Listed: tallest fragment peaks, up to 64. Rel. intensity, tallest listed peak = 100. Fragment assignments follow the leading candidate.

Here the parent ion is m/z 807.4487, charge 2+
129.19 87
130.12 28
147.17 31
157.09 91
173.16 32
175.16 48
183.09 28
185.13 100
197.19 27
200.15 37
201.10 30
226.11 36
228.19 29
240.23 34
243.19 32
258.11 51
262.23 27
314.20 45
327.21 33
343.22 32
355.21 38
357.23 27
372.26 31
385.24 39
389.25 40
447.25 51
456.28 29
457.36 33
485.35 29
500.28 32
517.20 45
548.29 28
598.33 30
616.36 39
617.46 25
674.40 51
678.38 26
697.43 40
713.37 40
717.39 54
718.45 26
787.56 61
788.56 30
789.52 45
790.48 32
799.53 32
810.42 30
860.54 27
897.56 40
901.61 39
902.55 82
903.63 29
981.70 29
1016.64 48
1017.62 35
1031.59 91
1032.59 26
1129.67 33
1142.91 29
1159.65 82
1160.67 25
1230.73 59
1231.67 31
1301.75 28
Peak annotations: [(147.17, "y1 +K"), (389.25, "y3 +NQ"), (517.20, "y4 +Q"), (616.36, "y5 +V"), (717.39, "y6 +T"), (901.61, "y8 +AI"), (1016.64, "y9 +D"), (1129.67, "y10 +I"), (258.11, "b2 +KE"), (372.26, "b3 +N"), (485.35, "b4 +L"), (598.33, "b5 +I"), (713.37, "b6 +D"), (897.56, "b8 +AI"), (240.23, "b2-H2O"), (355.21, "b3-NH3"), (718.45, "y6 isotope"), (1017.62, "y9 isotope")]
Possible identities:
1. KENLIDAITVQNQK | 99%
Modified residues: none | Elemental formula: C69H120N20O24 | Precursor error: +2.7 ppm | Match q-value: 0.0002 | Observed mass: 1612.883 Da | Order not fixed by the main ion series: K1-E2, A7-I8, N12-Q13

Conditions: Species of origin: Buchnera aphidicola str. APS (Acyrthosiphon pisum). Conditions of this sample: strain: APS (symbiont of Acyrthosiphon pisum); material: Buchnera cells isolated from pea aphids; host: Acyrthosiphon pisum line LSR1, 4th instar. Protein digestion was performed with trypsin. Spectrometer: Orbitrap Fusion. MS2 resolution: low (0.5 m/z tolerance).